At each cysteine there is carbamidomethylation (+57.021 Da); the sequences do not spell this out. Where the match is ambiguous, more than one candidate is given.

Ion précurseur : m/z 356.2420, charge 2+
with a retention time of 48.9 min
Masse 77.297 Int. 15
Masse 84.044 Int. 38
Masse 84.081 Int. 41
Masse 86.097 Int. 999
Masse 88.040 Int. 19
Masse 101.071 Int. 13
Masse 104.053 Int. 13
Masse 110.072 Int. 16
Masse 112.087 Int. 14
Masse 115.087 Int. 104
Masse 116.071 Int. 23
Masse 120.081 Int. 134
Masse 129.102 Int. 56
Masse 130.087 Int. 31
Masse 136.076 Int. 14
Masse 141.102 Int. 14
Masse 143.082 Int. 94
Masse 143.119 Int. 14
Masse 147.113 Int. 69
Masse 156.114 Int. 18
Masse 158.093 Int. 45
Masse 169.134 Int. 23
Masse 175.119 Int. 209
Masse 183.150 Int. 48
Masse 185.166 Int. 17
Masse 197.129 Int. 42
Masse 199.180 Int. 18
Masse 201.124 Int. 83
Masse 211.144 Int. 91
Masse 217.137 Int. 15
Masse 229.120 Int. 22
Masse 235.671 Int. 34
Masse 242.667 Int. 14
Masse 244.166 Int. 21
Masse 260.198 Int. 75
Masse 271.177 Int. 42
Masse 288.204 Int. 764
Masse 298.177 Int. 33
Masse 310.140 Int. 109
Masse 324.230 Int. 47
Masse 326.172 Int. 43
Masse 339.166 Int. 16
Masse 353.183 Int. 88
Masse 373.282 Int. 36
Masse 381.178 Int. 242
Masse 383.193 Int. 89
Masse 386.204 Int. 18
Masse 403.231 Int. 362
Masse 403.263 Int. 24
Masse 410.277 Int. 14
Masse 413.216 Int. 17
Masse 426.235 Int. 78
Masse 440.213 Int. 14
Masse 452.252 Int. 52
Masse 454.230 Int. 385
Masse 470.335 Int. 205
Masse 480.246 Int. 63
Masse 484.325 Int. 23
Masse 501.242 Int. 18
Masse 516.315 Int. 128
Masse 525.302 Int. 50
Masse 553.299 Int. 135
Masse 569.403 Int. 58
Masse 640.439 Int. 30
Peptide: AAVPLLK 65% or AGIPIIK 20%
Precursor neutral mass: 710.469 Da
Fragment ions (first sequence):
Masse 77.297 Int. 15 n/a
Masse 84.044 Int. 38 n/a
Masse 84.081 Int. 41 imm(K-NH3)
Masse 86.097 Int. 999 imm(L/I)
Masse 88.040 Int. 19 n/a
Masse 101.071 Int. 13 n/a
Masse 104.053 Int. 13 n/a
Masse 110.072 Int. 16 n/a
Masse 112.087 Int. 14 n/a
Masse 115.087 Int. 104 a2+
Masse 116.071 Int. 23 n/a
Masse 120.081 Int. 134 n/a
Masse 129.102 Int. 56 y1-H2O+
Masse 130.087 Int. 31 y1-NH3+
Masse 136.076 Int. 14 n/a
Masse 141.102 Int. 14 n/a
Masse 143.082 Int. 94 b2+
Masse 143.119 Int. 14 n/a
Masse 147.113 Int. 69 y1+
Masse 156.114 Int. 18 n/a
Masse 158.093 Int. 45 n/a
Masse 169.134 Int. 23 n/a
Masse 175.119 Int. 209 n/a
Masse 183.150 Int. 48 n/a
Masse 185.166 Int. 17 n/a
Masse 197.129 Int. 42 n/a
Masse 199.180 Int. 18 n/a
Masse 201.124 Int. 83 n/a
Masse 211.144 Int. 91 n/a
Masse 217.137 Int. 15 n/a
Masse 229.120 Int. 22 n/a
Masse 235.671 Int. 34 y4++
Masse 242.667 Int. 14 n/a
Masse 244.166 Int. 21 n/a
Masse 260.198 Int. 75 y2+
Masse 271.177 Int. 42 n/a
Masse 288.204 Int. 764 n/a
Masse 298.177 Int. 33 n/a
Masse 310.140 Int. 109 n/a
Masse 324.230 Int. 47 internal PLL
Masse 326.172 Int. 43 n/a
Masse 339.166 Int. 16 n/a
Masse 353.183 Int. 88 n/a
Masse 373.282 Int. 36 y3+
Masse 381.178 Int. 242 n/a
Masse 383.193 Int. 89 n/a
Masse 386.204 Int. 18 n/a
Masse 403.231 Int. 362 n/a
Masse 403.263 Int. 24 n/a
Masse 410.277 Int. 14 n/a
Masse 413.216 Int. 17 n/a
Masse 426.235 Int. 78 n/a
Masse 440.213 Int. 14 n/a
Masse 452.252 Int. 52 n/a
Masse 454.230 Int. 385 n/a
Masse 470.335 Int. 205 y4+
Masse 480.246 Int. 63 n/a
Masse 484.325 Int. 23 n/a
Masse 501.242 Int. 18 n/a
Masse 516.315 Int. 128 n/a
Masse 525.302 Int. 50 n/a
Masse 553.299 Int. 135 n/a
Masse 569.403 Int. 58 y5+
Masse 640.439 Int. 30 y6+

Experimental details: Digested with trypsin. Spectra were recorded on Orbitrap Exploris 480 using HCD fragmentation.